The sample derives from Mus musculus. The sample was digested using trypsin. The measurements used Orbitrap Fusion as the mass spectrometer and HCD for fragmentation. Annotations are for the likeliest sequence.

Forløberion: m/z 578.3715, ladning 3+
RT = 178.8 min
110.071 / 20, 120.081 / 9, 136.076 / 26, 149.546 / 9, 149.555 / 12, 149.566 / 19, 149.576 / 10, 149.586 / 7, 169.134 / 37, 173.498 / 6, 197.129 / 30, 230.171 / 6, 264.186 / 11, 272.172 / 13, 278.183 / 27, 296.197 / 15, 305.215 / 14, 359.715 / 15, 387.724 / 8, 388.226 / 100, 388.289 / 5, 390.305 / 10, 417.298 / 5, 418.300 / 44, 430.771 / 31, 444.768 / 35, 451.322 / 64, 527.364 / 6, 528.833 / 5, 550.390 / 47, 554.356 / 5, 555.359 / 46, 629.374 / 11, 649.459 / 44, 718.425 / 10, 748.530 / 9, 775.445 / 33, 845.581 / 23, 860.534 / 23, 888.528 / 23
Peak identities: 451.322 (y_1); 550.390 (y_2); 649.459 (y_3); 748.530 (y_4); 845.581 (y_5); 418.300 (b_1); 555.359 (b_2); 278.183 (b_2^2); 718.425 (b_3); 359.715 (b_3^2); 775.445 (b_4); 388.226 (b_4^2); 888.528 (b_5); 444.768 (b_5^2); 390.305 (a_1); 527.364 (a_2); 860.534 (a_5); 169.134 (int. PV-28); 197.129 (int. PV); 296.197 (int. PVV); 110.071 (imm(H)); 136.076 (imm(Y)); 305.215 (cleaved tag)
Potential peptides:
#1 (+304.21)-LHYGLPVVVK(+304.21) 0.99
Molecular formula: C71[13C]14H139N15[15N]4O18 | Monoisotopic mass: 1732.0897 Da | Matched intensity: 80% | Bonds covered: 9 of 9 | Organism: Mus musculus | Residues whose order the peaks leave open: none